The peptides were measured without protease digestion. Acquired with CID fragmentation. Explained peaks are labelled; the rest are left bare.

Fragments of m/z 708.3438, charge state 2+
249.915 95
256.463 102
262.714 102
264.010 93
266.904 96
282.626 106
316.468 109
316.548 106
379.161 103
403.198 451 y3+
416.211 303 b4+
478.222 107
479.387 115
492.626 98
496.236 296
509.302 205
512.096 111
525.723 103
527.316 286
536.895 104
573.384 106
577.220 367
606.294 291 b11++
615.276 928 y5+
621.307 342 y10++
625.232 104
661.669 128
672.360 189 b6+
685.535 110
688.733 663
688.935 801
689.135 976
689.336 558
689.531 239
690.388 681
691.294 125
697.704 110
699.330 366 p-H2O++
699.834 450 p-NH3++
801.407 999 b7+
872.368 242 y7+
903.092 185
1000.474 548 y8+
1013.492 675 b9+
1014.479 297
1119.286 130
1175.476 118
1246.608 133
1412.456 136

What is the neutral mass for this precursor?
(m/z − 1.00728) × 2 = 1414.673 Da.

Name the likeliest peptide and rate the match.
{"SSQIKQEPDPTW": "very strong"}

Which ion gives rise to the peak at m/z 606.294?
The peak at m/z 606.294 is the ion b11++, which here means the first 11 residues (SSQIKQEPDPT), charge 2+.